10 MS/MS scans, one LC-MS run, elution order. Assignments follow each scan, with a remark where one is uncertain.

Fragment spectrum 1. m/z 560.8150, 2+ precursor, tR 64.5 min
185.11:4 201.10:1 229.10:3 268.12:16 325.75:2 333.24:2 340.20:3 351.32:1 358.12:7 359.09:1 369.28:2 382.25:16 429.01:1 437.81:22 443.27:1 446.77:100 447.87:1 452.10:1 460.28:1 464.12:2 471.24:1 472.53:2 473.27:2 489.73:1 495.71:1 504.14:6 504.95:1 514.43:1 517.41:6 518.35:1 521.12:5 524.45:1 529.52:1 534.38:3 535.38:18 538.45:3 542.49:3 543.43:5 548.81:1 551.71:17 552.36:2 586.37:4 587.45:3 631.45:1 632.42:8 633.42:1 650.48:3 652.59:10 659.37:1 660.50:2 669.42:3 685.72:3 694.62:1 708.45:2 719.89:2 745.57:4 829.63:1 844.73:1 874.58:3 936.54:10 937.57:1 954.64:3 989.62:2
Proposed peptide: LDELDALR[+10.0083]R[+10.0083]
Reliability: near certain, 99%
Mods: a heavy SILAC label on R8 and a heavy SILAC label on R9 | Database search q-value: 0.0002 | Taxon: Staphylococcus aureus | Neutral mass: 1119.615 Da
Identified fragments: 446.77 [y7++], 437.81 [y7-H2O++], 535.38 [y4], 551.71 [parent-H2O++], 268.12 [y4++], 382.25 [y6++], 936.54 [b8], 632.42 [y5-H2O], 358.12 [b3], 517.41 [y4-H2O], 185.11 [y1], 586.37 [b5], 745.57 [y6-H2O], 874.58 [y7-H2O], 650.48 [y5], 340.20 [b3-H2O], 229.10 [b2], 989.62 [y8-H2O], 333.24 [y2-H2O], 325.75 [y5++], 937.57 [b8 isotope], 359.09 [b3 isotope]

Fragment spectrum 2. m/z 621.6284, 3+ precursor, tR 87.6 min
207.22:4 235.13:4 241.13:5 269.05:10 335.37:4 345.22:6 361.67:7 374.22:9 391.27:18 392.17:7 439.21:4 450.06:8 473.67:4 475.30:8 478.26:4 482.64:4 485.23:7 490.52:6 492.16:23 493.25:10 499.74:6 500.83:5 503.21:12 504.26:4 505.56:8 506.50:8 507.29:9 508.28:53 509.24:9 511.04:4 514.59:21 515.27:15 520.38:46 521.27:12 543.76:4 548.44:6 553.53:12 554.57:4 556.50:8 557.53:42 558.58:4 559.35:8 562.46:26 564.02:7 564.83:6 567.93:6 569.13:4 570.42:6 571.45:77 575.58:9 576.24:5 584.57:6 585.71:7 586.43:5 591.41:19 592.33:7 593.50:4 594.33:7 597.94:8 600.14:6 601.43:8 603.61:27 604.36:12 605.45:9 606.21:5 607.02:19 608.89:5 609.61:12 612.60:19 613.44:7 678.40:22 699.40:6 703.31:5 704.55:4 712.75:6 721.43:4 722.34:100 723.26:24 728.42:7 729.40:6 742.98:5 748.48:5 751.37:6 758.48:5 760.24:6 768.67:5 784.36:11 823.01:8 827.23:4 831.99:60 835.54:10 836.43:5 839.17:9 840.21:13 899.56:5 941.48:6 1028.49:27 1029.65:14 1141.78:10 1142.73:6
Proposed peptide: SIGK[+8.0142]QDFDEIVDYC[+57.0215]R[+10.0083]
Reliability: near certain, 99%
Mods: a heavy SILAC label on K4, carbamidomethylation on C14 and a heavy SILAC label on R15 | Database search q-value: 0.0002 | Taxon: Staphylococcus aureus | Neutral mass: 1861.863 Da
Identified fragments: 722.34 [y5], 571.45 [b10++], 831.99 [y13++], 508.28 [y3], 1028.49 [b9], 562.46 [b10-H2O++], 723.26 [y5 isotope], 678.40 [b12++], 1029.65 [b9 isotope], 840.21 [b14++], 784.36 [b7], 835.54 [y6], 509.24 [y3 isotope], 823.01 [y13-H2O++], 345.22 [y2], 899.56 [b8], 836.43 [y6 isotope]

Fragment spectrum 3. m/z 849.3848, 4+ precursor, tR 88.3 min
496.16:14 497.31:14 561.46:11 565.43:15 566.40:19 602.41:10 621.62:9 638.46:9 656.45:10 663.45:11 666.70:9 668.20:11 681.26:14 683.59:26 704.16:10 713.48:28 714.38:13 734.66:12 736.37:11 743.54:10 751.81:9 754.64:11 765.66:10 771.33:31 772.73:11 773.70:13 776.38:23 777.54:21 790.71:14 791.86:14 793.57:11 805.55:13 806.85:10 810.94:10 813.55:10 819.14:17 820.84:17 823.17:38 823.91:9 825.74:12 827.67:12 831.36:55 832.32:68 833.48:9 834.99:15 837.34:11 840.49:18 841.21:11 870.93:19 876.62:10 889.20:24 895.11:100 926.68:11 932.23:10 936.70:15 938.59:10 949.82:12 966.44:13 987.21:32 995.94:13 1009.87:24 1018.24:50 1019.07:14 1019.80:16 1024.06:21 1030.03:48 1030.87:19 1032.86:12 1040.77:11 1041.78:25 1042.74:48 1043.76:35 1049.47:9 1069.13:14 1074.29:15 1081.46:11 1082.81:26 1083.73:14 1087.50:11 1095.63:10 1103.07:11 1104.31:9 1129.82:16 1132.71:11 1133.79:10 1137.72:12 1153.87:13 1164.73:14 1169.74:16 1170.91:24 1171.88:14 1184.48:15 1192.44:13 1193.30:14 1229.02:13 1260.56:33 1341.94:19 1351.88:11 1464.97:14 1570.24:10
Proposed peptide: K[+8.0142]PPFPTDGYGYEYNQR[+10.0083]QDDDNYFEQPGK[+8.0142]
Reliability: near certain, 99%
Mods: a heavy SILAC label on K1, a heavy SILAC label on R16 and a heavy SILAC label on K28 | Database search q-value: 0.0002 | Neutral mass: 3393.510 Da
Identified fragments: 895.11 [b22+++], 831.36 [b8-NH3], 1018.24 [y16++], 987.21 [b24+++], 713.48 [y6], 1082.81 [y17++], 566.40 [y5], 936.70 [y15++], 1192.44 [y19++], 714.38 [y6 isotope], 966.44 [b16++], 876.62 [y7]

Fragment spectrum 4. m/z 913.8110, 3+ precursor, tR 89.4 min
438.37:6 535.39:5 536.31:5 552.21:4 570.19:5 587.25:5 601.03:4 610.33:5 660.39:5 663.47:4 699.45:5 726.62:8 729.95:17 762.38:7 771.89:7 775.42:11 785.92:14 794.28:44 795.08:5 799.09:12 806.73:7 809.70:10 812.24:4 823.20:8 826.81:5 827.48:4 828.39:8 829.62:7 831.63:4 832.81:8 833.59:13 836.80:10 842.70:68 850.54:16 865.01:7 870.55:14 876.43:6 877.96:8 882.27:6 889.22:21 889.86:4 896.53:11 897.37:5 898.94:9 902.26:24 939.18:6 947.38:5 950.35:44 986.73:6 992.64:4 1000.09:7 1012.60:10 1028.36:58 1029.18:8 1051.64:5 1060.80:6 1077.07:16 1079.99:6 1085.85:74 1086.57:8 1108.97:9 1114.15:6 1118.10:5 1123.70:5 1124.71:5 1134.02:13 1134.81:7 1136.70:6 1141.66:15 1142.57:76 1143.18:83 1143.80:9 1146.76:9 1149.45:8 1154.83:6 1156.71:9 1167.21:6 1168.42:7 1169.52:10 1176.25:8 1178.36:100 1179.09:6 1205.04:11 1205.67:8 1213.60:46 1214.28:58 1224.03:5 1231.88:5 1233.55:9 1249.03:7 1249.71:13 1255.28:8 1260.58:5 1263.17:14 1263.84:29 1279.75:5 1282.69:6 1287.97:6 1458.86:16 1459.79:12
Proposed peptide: LTVAANN[+0.9840]GVAQIKPTNSGLYTTVYDK
Reliability: toss-up, 60%
Other contenders: LTVAANNGVAQ[+0.9840]IKPTNSGLYTTVYDK [long shot, 30%]; LTVAANNGVAQIKPTN[+0.9840]SGLYTTVYDK [long shot, 10%]
Positional isomers that this scan does not fully resolve.
Neutral mass: 2738.411 Da
Identified fragments, assuming the first: 1178.36 [y22++], 1142.57 [y21++], 1085.85 [y20++], 842.70 [y24+++], 1028.36 [y19++], 1213.60 [y23++], 950.35 [y17++], 794.28 [y14++], 889.22 [y7], 729.95 [y13++], 850.54 [y15++], 1458.86 [y13], 1263.17 [y24++], 1459.79 [y13 isotope], 809.70 [y23+++], 1012.60 [a11], 1146.76 [y10], 1108.97 [b22++], 570.19 [b6], 1260.58 [y11]

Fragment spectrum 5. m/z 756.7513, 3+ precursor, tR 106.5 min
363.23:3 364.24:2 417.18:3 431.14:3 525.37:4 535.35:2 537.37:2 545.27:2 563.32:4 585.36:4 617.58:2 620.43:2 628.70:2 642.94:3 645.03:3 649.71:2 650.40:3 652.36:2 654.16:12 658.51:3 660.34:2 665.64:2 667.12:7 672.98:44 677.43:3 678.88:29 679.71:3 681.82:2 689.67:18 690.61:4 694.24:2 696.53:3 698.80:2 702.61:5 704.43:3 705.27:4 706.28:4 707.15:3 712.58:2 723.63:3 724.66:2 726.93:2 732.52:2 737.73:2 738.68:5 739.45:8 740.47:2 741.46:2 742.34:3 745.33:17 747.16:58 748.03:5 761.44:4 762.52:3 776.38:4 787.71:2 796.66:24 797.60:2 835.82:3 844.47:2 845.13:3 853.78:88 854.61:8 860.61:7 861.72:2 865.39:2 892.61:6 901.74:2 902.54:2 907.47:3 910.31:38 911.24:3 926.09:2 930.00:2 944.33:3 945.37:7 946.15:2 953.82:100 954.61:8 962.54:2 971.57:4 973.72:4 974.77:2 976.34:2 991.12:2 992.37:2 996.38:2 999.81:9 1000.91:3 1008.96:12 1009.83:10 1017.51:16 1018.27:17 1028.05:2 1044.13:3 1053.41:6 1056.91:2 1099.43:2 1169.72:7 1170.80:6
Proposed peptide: YAQSLNVN[+0.9840]AHPVIVGPITFVK
Reliability: very likely, 95%
Mods: deamidation on N8 | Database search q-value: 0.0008 | Taxon: Staphylococcus aureus | Neutral mass: 2267.232 Da
Identified fragments: 953.82 [y18++], 853.78 [y16++], 747.16 [y14++], 672.98 [y19-H2O+++], 910.31 [y17++], 678.88 [y19+++], 796.66 [y15++], 689.67 [y13++], 745.33 [b14-H2O++], 1017.51 [y19++], 1008.96 [y19-H2O++ or y19-NH3++], 654.16 [y12++], 1169.72 [y11], 860.61 [y8], 1170.80 [y11 isotope], 973.72 [y9], 776.38 [b7], 563.32 [b5], 761.44 [y7], 704.43 [y6], 363.23 [b3], 677.43 [b6], 962.54 [b9], 974.77 [y9 isotope], 861.72 [y8 isotope]

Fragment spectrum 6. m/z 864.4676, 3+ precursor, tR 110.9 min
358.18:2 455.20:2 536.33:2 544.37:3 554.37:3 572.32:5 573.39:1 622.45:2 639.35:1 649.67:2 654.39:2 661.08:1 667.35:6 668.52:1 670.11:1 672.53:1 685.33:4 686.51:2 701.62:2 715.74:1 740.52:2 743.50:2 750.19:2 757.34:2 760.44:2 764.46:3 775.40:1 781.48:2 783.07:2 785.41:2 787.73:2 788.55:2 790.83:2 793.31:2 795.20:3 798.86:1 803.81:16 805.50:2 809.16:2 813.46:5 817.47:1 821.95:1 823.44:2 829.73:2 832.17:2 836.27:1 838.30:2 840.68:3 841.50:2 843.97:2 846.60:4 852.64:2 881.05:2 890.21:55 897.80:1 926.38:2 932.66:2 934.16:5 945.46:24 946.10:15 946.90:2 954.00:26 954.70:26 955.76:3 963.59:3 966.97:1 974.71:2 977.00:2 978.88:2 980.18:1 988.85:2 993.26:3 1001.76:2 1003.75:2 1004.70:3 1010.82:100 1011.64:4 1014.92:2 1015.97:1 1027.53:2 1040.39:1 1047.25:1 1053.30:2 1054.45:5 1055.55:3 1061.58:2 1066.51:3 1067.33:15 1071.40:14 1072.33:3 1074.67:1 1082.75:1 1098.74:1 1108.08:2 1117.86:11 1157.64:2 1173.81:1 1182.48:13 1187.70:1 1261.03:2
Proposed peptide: VEETLIQPTFIYGHPTEISPLAK[+8.0142]
Reliability: near certain, 99%
Mods: a heavy SILAC label on K23 | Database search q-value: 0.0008 | Neutral mass: 2590.381 Da
Identified fragments: 1010.82 [y18++], 890.21 [y16++], 954.00 [y17++], 1067.33 [y19++], 1182.48 [y21++], 1117.86 [y20++], 667.35 [b6-H2O], 813.46 [b7], 572.32 [b5], 685.33 [b6], 554.37 [b5-H2O], 963.59 [y9], 358.18 [b3], 686.51 [b6 isotope], 573.39 [b5 isotope], 668.52 [b6-H2O isotope]

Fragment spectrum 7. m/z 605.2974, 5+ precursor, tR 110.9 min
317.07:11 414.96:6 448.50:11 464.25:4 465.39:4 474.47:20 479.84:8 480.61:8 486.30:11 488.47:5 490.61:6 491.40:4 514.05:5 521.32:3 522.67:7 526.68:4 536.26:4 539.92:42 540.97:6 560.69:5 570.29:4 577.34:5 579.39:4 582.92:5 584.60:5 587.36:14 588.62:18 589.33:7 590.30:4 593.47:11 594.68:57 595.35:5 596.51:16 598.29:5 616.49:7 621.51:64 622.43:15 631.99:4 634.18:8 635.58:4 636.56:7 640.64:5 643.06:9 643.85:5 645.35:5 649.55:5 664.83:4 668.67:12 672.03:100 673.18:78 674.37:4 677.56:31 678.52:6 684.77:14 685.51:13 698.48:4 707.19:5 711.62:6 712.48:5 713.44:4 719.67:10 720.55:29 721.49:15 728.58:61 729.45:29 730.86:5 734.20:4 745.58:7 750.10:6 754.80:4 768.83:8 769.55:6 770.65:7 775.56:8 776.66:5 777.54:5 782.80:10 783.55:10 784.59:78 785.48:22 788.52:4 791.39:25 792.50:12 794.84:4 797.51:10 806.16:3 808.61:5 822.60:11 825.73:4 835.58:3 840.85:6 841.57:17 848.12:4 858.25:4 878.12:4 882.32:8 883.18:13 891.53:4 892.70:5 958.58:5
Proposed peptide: C[+57.0215]GVFGIWNHPEAAQLTYMGLHSLQHR
Reliability: near certain, 99%
Mods: carbamidomethylation on C1 | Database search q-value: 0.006 | Taxon: Staphylococcus aureus | Neutral mass: 3021.451 Da
Identified fragments: 672.03 [y11++], 784.59 [b14++], 621.51 [y10++], 728.58 [y12++], 539.92 [y9++], 720.55 [b13++], 474.47 [y8++], 684.77 [b12++], 317.07 [b3], 775.56 [b14-H2O++], 777.54 [y6], 464.25 [b4], 521.32 [b5]

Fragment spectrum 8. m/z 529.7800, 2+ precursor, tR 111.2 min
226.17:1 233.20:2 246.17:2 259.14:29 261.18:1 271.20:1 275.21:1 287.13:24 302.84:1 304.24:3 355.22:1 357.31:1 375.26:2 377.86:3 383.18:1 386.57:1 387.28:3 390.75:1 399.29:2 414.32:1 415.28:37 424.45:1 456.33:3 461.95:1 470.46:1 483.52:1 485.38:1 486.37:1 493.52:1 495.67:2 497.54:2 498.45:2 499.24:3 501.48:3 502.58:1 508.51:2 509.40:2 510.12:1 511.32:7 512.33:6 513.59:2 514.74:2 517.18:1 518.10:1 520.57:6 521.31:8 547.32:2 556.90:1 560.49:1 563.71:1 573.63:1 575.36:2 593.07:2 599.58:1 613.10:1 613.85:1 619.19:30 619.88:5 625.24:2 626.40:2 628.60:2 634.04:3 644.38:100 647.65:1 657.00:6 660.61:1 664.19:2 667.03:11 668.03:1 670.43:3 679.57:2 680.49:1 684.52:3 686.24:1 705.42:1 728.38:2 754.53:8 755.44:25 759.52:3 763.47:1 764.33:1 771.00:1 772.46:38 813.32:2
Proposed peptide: [+26.0157]-FLQPGDEVK
Reliability: very likely, 85%
Mods: an acetaldehyde adduct on the N-terminus | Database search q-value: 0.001 | Taxon: Staphylococcus aureus | Neutral mass: 1057.545 Da
Identified fragments: 644.38 [y6], 772.46 [y7], 415.28 [b3], 259.14 [a2], 755.44 [y7-NH3], 287.13 [b2], 512.33 [b4], 684.52 [b6], 387.28 [a3], 813.32 [b7], 375.26 [y3]

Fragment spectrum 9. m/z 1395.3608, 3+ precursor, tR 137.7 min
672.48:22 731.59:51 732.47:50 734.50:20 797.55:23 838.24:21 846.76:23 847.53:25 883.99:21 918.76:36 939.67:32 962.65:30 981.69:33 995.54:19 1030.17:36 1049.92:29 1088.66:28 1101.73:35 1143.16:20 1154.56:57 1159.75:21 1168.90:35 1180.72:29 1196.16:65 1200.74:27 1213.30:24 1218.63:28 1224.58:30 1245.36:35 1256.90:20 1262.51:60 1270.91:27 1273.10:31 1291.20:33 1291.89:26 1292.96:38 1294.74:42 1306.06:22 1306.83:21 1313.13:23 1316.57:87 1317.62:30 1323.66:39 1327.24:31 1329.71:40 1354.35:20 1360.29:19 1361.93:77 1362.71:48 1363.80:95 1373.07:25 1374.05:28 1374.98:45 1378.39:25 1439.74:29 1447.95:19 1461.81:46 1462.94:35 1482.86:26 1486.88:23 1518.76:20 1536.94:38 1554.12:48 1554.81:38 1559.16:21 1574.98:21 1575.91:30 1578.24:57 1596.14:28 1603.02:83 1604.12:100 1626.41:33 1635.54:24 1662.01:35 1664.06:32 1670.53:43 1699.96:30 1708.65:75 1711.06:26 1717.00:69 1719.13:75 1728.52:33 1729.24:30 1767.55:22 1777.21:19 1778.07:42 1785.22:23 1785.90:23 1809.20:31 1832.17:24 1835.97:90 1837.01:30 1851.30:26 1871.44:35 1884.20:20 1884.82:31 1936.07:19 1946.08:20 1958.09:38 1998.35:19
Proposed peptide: VTNSITHNISQN[+0.9840]EDKISQVVQWSNVAMEIADKWQNR
Reliability: long shot, 25%
Other contenders: VTNSITHNISQ[+0.9840]NEDKISQVVQWSNVAMEIADKWQNR [long shot, 15%]; VTNSITHNISQNEDKISQVVQWSNVAMEIADKWQNR with an M+1 precursor [long shot, 10%]; VTNSITHN[+0.9840]ISQNEDKISQVVQWSNVAMEIADKWQNR [long shot, 5%]
Neutral mass: 4183.061 Da
Identified fragments, assuming the first: 1603.02 [y27++], 1262.51 [b22++], 1578.24 [b28++], 731.59 [y5], 1554.81 [b14], 1168.90 [b21++], 1662.01 [y14], 1884.82 [b33++], 1439.74 [b13], 1373.07 [y23++], 1785.22 [y30++], 1306.06 [b23++], 1559.16 [y26++], 1574.98 [y13], 1159.75 [y9], 1256.90 [b33+++], 1447.95 [b26++]

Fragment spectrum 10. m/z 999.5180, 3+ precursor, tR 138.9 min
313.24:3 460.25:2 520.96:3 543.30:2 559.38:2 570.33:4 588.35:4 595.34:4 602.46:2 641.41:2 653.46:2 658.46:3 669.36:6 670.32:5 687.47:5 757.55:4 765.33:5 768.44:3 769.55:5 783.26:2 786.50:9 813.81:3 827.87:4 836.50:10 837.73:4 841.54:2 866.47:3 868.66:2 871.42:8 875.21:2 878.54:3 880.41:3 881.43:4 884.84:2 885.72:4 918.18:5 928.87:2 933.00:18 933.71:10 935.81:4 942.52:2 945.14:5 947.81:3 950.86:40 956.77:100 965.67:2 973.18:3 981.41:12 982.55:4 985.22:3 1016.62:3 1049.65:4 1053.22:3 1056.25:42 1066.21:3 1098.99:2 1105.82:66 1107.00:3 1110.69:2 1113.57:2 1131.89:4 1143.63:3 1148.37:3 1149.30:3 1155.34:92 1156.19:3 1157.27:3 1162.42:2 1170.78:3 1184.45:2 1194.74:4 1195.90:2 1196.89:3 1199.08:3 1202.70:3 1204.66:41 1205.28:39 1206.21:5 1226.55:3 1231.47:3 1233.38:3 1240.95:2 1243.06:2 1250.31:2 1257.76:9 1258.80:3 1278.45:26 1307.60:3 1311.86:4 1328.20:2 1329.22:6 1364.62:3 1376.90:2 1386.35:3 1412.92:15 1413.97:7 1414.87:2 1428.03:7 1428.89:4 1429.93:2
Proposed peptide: GAPNTFVVVDMPIGAVGISMTQDLNHALK with an M+1 precursor
Reliability: very likely, 90%
Mods: none | Neutral mass: 2995.532 Da (M+1 peak)
Identified fragments: 956.77 [y27+++], 1155.34 [y22++], 1105.82 [y21++], 1056.25 [y20++], 1204.66 [y23++], 950.86 [y27-H2O+++ or b28+++], 1278.45 [y24++], 933.00 [y18++], 786.50 [b8], 1257.76 [y11], 687.47 [b7], 885.72 [b9], 588.35 [b6], 1258.80 [y11 isotope], 1170.78 [y10]

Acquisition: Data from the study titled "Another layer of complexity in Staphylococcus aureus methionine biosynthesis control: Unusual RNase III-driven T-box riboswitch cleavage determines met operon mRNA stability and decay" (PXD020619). The sample was prepared from Staphylococcus aureus subsp. aureus str. Newman. The digestion used trypsin. Fragmentation was carried out by CID. Fragment masses are of low resolution, good to about 0.5 m/z.